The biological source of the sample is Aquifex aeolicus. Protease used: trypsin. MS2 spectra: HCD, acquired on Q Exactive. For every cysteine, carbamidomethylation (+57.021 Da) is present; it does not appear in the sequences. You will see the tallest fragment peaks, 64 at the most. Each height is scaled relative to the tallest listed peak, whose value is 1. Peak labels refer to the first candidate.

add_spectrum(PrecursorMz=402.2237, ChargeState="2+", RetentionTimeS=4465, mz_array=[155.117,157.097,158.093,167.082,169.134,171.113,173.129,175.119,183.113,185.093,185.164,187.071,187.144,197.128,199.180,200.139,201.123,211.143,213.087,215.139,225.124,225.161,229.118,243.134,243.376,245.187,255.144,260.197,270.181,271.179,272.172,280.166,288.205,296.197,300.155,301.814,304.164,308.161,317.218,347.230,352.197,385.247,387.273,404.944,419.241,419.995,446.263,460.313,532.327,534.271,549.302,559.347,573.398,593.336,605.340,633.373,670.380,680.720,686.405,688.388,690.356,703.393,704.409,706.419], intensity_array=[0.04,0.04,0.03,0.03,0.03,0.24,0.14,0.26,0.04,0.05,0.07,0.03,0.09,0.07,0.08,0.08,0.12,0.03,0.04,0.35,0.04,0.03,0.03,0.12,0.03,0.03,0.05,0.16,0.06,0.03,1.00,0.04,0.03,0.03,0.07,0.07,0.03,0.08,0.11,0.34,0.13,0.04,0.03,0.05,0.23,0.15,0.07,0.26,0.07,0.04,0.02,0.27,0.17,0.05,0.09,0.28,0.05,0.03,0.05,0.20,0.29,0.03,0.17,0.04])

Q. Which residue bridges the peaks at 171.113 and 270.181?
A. The gap equals 99.068 and corresponds to valine (V), which has a residue mass of 99.068.

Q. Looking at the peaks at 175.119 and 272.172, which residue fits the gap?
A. The gap is 97.053, which matches proline (P), residue mass 97.053.

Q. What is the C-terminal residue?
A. The residue is arginine (R).

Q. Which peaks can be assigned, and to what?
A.
y1	175.119
y2	272.172
y4	534.271
y6	690.356
b2	171.113
b3	270.181
y1-NH3	158.093
y2-NH3	255.144
internal-GVF	304.164

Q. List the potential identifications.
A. IGVFDPR [95%]

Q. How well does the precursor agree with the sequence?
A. That is an error of -1.1 ppm, since the calculated m/z is 402.2241.

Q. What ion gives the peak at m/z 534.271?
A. The signal at m/z 534.271 corresponds to y4, namely the last 4 residues (FDPR), charge 1+.